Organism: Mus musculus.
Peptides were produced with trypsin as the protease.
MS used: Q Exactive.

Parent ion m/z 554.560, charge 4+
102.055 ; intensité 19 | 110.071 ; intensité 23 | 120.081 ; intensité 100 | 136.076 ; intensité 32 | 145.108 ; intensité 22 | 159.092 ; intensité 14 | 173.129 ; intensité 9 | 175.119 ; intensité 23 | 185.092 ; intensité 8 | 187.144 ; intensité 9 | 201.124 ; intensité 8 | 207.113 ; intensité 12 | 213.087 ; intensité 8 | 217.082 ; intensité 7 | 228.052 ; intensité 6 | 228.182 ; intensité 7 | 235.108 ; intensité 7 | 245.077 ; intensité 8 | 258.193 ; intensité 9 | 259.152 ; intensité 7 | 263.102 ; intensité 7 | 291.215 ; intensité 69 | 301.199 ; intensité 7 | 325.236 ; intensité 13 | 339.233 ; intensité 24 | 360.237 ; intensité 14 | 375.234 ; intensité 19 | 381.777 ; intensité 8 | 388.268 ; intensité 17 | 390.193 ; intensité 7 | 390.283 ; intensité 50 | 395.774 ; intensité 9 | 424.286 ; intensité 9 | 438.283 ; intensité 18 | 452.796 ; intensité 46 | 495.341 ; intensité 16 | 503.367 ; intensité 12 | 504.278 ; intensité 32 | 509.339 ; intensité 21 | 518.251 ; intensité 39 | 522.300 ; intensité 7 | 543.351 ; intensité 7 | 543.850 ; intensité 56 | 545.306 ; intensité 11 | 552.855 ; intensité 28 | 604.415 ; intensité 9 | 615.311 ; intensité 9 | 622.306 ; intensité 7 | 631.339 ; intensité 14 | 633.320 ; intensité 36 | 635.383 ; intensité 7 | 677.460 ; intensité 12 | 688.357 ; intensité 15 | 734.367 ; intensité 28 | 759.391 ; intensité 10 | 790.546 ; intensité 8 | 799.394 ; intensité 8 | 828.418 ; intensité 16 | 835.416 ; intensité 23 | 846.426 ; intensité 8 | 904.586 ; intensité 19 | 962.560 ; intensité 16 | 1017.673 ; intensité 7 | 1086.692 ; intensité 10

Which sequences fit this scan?
  (itraq4)-K(itraq4)LFIGGLSFETTEESLR [confident]

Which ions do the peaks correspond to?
{"102.055": "E immonium", "120.081": "F immonium", "145.108": "intact tag", "173.129": "LS-28 internal", "175.119": "y1", "201.124": "LS internal", "207.113": "SF-28 internal", "217.082": "ES internal", "235.108": "SF internal", "339.233": "b3^2+", "375.234": "y3", "395.774": "b4^2+", "424.286": "b5^2+", "452.796": "b6^2+", "504.278": "y4", "509.339": "b7^2+", "543.850": "b8-18^2+", "552.855": "b8^2+", "615.311": "y5-18", "633.320": "y5", "677.460": "b3", "734.367": "y6", "790.546": "b4", "835.416": "y7", "904.586": "b6", "1017.673": "b7", "1086.692": "b8-18"}

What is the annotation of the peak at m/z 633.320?
m/z 633.320 is assigned as y5, that is, the last 5 residues (EESLR), charge 1+.

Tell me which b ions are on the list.
b3, b4, b5, b6, b7 and b8.